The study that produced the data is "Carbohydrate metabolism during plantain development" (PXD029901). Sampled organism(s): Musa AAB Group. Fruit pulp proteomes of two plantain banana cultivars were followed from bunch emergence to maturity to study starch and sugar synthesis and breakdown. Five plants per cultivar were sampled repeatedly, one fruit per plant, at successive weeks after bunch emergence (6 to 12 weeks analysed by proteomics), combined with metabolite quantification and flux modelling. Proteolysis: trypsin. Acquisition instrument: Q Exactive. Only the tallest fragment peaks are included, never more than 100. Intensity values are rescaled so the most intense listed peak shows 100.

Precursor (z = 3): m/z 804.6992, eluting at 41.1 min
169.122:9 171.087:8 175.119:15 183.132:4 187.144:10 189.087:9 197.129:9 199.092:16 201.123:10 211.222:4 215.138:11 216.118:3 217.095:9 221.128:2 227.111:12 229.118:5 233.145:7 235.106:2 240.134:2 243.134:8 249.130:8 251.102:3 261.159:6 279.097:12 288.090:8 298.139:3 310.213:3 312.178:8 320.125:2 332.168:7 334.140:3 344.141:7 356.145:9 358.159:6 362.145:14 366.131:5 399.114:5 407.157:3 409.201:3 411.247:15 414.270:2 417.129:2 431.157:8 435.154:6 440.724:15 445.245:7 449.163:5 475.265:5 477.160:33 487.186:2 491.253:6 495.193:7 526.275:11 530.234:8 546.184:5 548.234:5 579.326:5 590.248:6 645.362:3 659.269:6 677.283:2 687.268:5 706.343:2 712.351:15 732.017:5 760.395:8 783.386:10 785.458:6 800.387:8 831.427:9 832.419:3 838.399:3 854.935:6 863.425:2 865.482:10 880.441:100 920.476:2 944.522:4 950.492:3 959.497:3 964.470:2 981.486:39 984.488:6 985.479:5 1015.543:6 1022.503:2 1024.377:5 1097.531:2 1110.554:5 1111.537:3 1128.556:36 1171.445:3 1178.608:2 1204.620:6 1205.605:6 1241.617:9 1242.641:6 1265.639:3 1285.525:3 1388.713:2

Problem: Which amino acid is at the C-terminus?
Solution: R, that is, arginine.

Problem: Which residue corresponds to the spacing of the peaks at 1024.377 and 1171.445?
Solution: The gap amounts to 147.068; the matching residue is phenylalanine (F) at residue mass 147.068.

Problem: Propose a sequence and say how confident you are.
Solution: ESYDLEDGDFLFTPAWDVHR (99%)

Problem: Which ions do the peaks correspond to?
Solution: 175.12 y1; 189.09 a2; 201.12 DL-CO internal; 229.12 DL internal; 243.13 LE internal; 251.10 SY internal; 261.16 FL internal; 279.10 YD internal; 312.18 y2; 320.13 GDF internal; 358.16 DLE internal; 366.13 SYD internal; 411.25 y3; 417.13 EDGD internal; 435.15 DGDF internal; 440.72 y7²⁺; 477.16 b4-H2O; 491.25 y8²⁺; 526.28 y4; 590.25 b5-H2O; 712.35 y5; 783.39 y6; 838.40 y14²⁺; 863.43 y7-NH3; 880.44 y7; 964.47 y8-NH3; 981.49 y8; 1024.38 b9; 1110.55 y9-H2O; 1111.54 y9-NH3; 1128.56 y9; 1171.45 b10; 1388.71 y11
Another precursor seems to contribute: LTPEEMAELESYALADAVKGDR, charge 3, m/z 803.39; its peaks: 215.14 b2; 475.27 y4; 760.40 y7; 831.43 y8; 944.52 y9